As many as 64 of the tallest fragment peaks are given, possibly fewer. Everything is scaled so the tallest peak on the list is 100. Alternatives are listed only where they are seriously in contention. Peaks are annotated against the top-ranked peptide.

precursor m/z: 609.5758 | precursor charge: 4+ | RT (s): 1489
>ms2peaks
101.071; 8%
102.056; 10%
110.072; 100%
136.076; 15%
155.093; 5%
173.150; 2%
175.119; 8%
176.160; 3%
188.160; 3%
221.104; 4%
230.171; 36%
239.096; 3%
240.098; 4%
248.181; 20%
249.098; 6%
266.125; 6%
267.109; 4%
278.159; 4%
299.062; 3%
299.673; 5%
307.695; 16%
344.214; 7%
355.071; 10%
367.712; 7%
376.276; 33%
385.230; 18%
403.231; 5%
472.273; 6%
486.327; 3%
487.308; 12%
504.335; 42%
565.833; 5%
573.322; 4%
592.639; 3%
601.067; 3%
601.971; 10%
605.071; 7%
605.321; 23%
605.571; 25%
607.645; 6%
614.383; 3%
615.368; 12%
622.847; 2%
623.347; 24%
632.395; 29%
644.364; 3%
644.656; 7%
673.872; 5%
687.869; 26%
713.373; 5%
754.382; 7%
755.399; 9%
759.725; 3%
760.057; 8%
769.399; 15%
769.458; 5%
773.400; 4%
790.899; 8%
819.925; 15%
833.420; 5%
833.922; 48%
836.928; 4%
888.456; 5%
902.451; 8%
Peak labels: 101.071 -> immonium Q, 102.056 -> immonium E, 110.072 -> immonium H, 136.076 -> immonium Y, 230.171 -> cleaved tag, 249.098 -> internal EH-H2O, 266.125 -> internal HQ, 267.109 -> internal EH, 344.214 -> b1, 376.276 -> y1, 385.230 -> y4++, 472.273 -> b2, 486.327 -> y2-H2O, 487.308 -> y2-NH3, 504.335 -> y2, 565.833 -> b6++, 573.322 -> b3, 601.971 -> b11+++, 605.071 -> prec-H2O++++, 605.321 -> prec-NH3++++, 605.571 -> prec-NH3++++ 13C, 614.383 -> y3-H2O, 615.368 -> y3-NH3, 623.347 -> b7++, 632.395 -> y3, 644.364 -> b4, 644.656 -> b12+++, 687.869 -> b8++, 769.399 -> b9++, 769.458 -> y4, 773.400 -> b5, 833.922 -> b10++, 902.451 -> b11++
Putative peptide: (tmt)-NQTAEK(tmt)DEYEHQQK(tmt)
Assignment confidence: firm
Close rivals: nothing close
Molecular formula: C96[13C]12H170N25[15N]3O35 | Precursor error: +1.8 ppm | Matched intensity: 75% | Bond coverage: 13 of 13 | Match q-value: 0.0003 | Protein match: Heat shock protein 8 (HSPA8, I3JAU8) | Residues: 584-597 | Species: Oreochromis niloticus

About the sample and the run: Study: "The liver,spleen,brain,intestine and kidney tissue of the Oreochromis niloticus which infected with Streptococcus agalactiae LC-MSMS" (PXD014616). organism=Oreochromis niloticus niloticus. Enzyme used for proteolysis: trypsin. MS2 spectra: HCD, acquired on Q Exactive.